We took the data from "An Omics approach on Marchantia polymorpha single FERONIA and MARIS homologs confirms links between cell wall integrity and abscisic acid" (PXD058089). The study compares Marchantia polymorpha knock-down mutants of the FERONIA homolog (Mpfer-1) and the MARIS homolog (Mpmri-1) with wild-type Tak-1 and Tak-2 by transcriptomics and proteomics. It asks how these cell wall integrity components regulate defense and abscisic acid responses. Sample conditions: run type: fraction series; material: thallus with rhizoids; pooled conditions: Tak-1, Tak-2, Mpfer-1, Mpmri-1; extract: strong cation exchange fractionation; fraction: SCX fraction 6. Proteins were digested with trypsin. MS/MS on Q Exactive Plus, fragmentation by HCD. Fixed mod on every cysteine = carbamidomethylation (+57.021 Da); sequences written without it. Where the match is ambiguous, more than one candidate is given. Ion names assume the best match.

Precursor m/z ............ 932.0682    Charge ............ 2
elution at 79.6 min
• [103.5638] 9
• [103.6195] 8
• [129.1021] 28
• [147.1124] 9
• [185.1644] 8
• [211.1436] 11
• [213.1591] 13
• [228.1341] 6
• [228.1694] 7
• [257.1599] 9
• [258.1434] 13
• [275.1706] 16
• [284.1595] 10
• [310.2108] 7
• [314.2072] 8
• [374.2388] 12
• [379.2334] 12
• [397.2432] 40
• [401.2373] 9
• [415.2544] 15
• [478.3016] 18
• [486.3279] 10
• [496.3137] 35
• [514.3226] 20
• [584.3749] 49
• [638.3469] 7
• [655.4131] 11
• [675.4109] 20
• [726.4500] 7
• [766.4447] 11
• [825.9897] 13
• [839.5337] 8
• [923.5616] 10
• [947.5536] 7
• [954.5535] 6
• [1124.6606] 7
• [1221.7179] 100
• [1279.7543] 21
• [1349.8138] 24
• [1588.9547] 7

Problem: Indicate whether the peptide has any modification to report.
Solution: No.

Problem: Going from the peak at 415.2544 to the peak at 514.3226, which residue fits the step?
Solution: The spacing comes out at 99.0682. That corresponds to valine (V), residue mass 99.0684.

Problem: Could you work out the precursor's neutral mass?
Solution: 1862.122 Da [(m/z − 1.00728) × 2].

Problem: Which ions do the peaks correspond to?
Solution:
y1 +K 147.1124
y2 +Q 275.1706
y3 +V 374.2388
y5 +PL 584.3749
y6 +A 655.4131
y7 +A 726.4500
y8 +I 839.5337
y9 +D 954.5535
y11 +GI 1124.6606
y12 +P 1221.7179
y13 +K 1349.8138
y13++ 675.4109
y16++ +TTV 825.9897
b2 +VL 213.1591
b3 +T 314.2072
b4 +T 415.2544
b5 +V 514.3226
b13 1279.7543
b16 +PLV 1588.9547
y1-H2O 129.1021
y2-H2O 257.1599
y2-NH3 258.1434
b4-H2O 397.2432
b5-H2O 496.3137
a2 185.1644
a5 486.3279
prec-NH3++ 923.5616
internal-PL 211.1436
internal-VQ 228.1341
internal-VK 228.1694
internal-PLV 310.2108

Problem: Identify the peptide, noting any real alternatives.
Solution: VLTTVKPGIDIAAPLVQK
Probability: 0.99